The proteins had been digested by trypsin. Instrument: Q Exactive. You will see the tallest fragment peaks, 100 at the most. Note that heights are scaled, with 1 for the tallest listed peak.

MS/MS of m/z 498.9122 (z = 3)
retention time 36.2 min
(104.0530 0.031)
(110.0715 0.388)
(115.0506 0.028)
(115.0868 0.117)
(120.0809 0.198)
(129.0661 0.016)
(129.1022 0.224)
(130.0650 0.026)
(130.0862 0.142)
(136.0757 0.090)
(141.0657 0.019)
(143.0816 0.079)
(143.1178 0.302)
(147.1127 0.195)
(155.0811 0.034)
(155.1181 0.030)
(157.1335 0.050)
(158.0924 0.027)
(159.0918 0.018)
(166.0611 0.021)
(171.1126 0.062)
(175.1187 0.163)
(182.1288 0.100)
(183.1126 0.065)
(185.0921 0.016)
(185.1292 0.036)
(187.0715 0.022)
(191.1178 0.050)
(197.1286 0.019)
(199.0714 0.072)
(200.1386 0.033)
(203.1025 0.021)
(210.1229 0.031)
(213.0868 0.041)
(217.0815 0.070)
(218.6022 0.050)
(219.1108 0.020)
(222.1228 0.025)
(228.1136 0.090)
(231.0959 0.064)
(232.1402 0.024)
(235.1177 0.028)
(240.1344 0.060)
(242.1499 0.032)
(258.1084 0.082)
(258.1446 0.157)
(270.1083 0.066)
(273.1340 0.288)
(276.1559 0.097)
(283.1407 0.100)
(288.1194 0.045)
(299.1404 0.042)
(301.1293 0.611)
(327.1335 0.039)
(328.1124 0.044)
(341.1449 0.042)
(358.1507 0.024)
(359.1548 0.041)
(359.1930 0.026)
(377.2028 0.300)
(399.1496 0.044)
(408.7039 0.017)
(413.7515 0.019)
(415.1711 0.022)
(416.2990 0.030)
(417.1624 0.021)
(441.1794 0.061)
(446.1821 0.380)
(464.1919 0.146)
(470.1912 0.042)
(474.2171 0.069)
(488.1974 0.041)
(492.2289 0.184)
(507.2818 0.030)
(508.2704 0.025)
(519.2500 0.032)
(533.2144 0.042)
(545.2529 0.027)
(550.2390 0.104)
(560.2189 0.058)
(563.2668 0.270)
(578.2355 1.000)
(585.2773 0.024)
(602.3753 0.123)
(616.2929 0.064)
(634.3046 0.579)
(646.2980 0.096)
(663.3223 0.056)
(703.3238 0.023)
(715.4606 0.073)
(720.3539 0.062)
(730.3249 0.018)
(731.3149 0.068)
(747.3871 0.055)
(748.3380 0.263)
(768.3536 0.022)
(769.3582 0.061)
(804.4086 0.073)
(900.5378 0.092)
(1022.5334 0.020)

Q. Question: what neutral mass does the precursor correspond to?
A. Using (m/z − 1.00728) × 3, the mass is 1493.715 Da.

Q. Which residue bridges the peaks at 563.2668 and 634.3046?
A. Gap 71.0378: alanine (A), residue mass 71.0371.

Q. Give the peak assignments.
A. 147.1127 y1 +K; 276.1559 y2 +E; 377.2028 y3 +T; 492.2289 y4 +D; 563.2668 y5 +A; 634.3046 y6 +A; 747.3871 y7 +I; 804.4086 y8 +G; 301.1293 b2 +HY; 464.1919 b3 +Y; 578.2355 b4 +N; 748.3380 b6 +IG; 129.1022 y1-H2O; 130.0862 y1-NH3; 258.1446 y2-H2O; 359.1930 y3-H2O; 474.2171 y4-H2O; 545.2529 y5-H2O; 616.2929 y6-H2O; 446.1821 b3-H2O; 560.2189 b4-H2O; 730.3249 b6-H2O; 731.3149 b6-NH3; 273.1340 a2; 550.2390 a4; 115.0868 int(AA-CO); 143.0816 int(AA); 143.1178 int(IG-CO); 157.1335 int(IA-CO); 171.1126 int(IG); 185.1292 int(IA); 187.0715 int(AD); 199.0714 int(DT-H2O); 203.1025 int(TE-CO); 213.0868 int(TE-H2O); 217.0815 int(DT); 231.0959 int(TE); 242.1499 int(GIA); 258.1084 int(AAD); 270.1083 int(ADT-H2O); 288.1194 int(ADT); 299.1404 int(YY-CO); 327.1335 int(YY); 359.1548 int(AADT); 417.1624 int(ADTE); 441.1794 int(YYN); 110.0715 Imm-H; 136.0757 Imm-Y

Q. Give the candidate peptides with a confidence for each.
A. HYYNIGIAADTEK (0.99)